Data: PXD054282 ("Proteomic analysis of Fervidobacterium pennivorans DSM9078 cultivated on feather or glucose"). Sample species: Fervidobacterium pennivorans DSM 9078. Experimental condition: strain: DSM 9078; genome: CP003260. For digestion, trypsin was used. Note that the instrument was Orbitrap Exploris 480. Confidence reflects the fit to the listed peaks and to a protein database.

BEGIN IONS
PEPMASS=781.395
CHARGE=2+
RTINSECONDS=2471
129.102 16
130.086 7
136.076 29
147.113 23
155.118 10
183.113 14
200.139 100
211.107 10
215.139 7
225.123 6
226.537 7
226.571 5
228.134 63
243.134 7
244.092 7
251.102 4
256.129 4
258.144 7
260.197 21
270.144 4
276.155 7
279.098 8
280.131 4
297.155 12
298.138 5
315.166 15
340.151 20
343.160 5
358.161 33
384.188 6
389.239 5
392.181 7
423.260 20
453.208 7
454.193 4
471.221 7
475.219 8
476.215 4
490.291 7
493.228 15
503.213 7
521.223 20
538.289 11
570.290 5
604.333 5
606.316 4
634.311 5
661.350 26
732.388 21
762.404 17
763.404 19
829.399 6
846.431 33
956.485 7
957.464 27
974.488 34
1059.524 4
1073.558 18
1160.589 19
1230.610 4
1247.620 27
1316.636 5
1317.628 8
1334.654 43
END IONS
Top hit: NLSSSVQNAGNTLEK - very high
Modifications: none; Elemental formula: C63H108N20O26; Explained intensity: 64%; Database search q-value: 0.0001; Taxon: Fervidobacterium pennivorans
Peak labels: y1-H2O (129.102) | y1-NH3 (130.086) | y1 (147.113) | a2 (200.139) | b2-NH3 (211.107) | internal TL (215.139) | internal LE-H2O (225.123) | b2 (228.134) | internal LE (243.134) | y2-H2O (258.144) | y2 (276.155) | b3-H2O (297.155) | b3-NH3 (298.138) | b3 (315.166) | b4-H2O (384.188) | y3 (389.239) | b5-H2O (471.221) | y4 (490.291) | b6-H2O (570.290) | y5 (604.333) | y6 (661.350) | y7 (732.388) | y8-NH3 (829.399) | y8 (846.431) | y9-H2O (956.485) | y9-NH3 (957.464) | y9 (974.488) | y10 (1073.558) | y11 (1160.589) | y12 (1247.620) | y13-H2O (1316.636) | y13-NH3 (1317.628) | y13 (1334.654)